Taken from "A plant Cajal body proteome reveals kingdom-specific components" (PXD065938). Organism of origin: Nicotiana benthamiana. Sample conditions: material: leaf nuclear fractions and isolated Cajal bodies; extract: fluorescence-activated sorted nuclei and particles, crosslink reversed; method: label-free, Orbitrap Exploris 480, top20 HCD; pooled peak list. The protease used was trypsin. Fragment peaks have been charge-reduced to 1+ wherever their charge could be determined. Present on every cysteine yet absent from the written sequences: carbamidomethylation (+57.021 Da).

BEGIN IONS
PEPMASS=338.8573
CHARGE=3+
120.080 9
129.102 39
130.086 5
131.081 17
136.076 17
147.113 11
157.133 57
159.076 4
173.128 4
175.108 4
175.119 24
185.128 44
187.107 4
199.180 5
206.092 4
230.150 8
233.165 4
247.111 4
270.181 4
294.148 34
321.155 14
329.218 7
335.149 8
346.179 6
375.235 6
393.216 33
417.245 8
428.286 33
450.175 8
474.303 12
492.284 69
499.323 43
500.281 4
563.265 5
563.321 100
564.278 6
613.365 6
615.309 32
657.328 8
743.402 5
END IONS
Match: SALKPVEDR (0.90)
Modified residues: none
Molecular formula: C43H75N13O15
Calculated mass: 1013.5506 Da
Precursor error: -0.5 ppm
Observed mass: 1013.550 Da
Stretches of unproven order: S1-A2, P5-D8
Annotated peaks: 131.081 = a2 | 159.076 = b2 | 175.119 = y1 | 615.309 = y5 | 743.402 = y6